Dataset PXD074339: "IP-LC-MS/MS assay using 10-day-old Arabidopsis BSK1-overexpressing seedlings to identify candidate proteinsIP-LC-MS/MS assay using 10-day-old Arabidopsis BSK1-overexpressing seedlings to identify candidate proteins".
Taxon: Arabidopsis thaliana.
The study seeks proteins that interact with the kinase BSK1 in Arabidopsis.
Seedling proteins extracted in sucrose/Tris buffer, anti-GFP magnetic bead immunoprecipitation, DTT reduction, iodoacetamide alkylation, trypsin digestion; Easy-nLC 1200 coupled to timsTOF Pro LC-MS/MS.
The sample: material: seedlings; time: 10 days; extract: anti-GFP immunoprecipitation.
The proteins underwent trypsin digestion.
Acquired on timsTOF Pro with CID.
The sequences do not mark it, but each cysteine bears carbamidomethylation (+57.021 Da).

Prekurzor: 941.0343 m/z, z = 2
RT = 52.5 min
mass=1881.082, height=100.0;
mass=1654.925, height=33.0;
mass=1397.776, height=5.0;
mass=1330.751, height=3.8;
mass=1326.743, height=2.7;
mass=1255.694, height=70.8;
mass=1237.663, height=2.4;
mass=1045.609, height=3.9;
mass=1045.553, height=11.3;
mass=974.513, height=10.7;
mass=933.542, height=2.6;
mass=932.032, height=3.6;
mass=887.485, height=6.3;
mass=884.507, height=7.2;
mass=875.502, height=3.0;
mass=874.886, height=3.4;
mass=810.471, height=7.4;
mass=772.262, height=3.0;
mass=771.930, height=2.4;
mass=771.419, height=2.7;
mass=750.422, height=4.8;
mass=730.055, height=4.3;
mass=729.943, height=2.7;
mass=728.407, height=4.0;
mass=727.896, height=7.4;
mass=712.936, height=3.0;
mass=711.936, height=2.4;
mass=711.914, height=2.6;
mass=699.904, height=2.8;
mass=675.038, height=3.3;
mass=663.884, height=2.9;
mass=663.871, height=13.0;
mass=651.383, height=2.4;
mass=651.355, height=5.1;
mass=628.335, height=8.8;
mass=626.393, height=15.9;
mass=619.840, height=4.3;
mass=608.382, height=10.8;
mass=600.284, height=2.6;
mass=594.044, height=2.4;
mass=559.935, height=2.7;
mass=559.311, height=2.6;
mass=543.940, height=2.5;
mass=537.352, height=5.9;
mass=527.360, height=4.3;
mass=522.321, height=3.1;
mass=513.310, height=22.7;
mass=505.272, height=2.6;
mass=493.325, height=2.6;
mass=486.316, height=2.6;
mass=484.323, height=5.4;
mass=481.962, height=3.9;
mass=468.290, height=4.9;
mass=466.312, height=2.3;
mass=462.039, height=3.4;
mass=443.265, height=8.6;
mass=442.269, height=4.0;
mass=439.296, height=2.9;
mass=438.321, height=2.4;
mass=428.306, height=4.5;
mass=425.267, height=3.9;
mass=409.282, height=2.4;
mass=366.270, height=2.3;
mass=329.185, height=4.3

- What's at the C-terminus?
  Residue: arginine (R).

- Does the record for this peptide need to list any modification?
  No modifications to list.

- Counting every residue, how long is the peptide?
  Peptide length = 18 residues.

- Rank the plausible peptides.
  IILSGAAPLASHVESFLR (0.99)

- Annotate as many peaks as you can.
  651.355 y5 | 750.422 y6 | 887.485 y7 | 974.513 y8 | 1045.553 y9 | 1255.694 y11 | 1326.743 y12 | 663.871 y12++ | 1397.776 y13 | 727.896 y14++ | 771.419 y15++ | 1654.925 y16 | 884.507 y17++ | 484.323 b5 | 626.393 b7 | 1237.663 y11-H2O | 619.840 y11-NH3++ | 875.502 y17-H2O++ | 409.282 b4-H2O | 466.312 b5-H2O | 537.352 b6-H2O | 608.382 b7-H2O | 932.032 precursor-H2O++ | 1881.082 precursor | 329.185 internal LSGA

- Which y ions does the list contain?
  y5, y6, y7, y8, y9, y11, y12, y13, y14, y15, y16 and y17.

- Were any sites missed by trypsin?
  Zero.